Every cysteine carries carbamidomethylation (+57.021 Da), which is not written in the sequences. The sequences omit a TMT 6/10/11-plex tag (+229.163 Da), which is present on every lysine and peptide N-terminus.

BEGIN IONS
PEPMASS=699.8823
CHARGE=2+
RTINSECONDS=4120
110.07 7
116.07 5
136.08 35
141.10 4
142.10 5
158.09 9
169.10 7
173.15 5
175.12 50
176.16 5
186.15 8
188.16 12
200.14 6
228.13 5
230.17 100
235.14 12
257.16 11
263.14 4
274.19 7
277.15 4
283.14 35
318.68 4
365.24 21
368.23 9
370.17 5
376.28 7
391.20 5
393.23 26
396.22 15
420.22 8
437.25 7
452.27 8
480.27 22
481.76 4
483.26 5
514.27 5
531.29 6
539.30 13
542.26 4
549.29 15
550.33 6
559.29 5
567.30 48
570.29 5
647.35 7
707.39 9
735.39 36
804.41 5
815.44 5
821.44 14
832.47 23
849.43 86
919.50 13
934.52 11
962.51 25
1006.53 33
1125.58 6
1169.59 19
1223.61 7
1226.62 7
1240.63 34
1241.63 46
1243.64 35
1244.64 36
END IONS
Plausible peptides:
#1 YSSPANLYVR - 99%
Modifications: only the fixed ones; Mass error: -0.4 ppm; Share of listed intensity explained: 73%; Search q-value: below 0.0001; Protein match: Receptor-type tyrosine-protein phosphatase S (Ptprs, B0V2N1); Location: 217-226; Protein's organism: Mus musculus; Order not shown by the fragments: P4-A5
Identified fragments:
136.08,immonium Y
141.10,internal PA-CO
158.09,y1-NH3
169.10,internal PA
175.12,y1
200.14,internal NL-CO
228.13,internal NL
230.17,whole tag
235.14,internal YV-CO
257.16,y2-NH3
263.14,internal YV
274.19,y2
277.15,internal LY
283.14,internal PAN
365.24,a1
370.17,internal SPAN
391.20,internal NLY
393.23,b1
396.22,internal PANL
420.22,y3-NH3
437.25,y3
452.27,a2
480.27,b2
539.30,a3
549.29,b3-H2O
550.33,y4
559.29,internal PANLY
567.30,b3
647.35,y5-NH3
707.39,a5
735.39,b5
815.44,y7-NH3
821.44,a6
832.47,y7
849.43,b6
919.50,y8
934.52,a7
962.51,b7
1006.53,y9
1125.58,b8

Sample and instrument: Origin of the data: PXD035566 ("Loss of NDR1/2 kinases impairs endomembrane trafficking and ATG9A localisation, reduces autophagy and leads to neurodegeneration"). The sample under study is from Mus musculus. Sample details: strain: C57BL/6J background; material: hippocampus; time: postnatal day 20; extract: total proteome (phospho-enrichment flow-through), high-pH reversed-phase fraction; tmt mix: 5 control and 5 Ndr1/2 double knockout hippocampi; fraction: high-pH fraction 4. Protease: trypsin. Recorded with HCD fragmentation (instrument: Orbitrap Eclipse).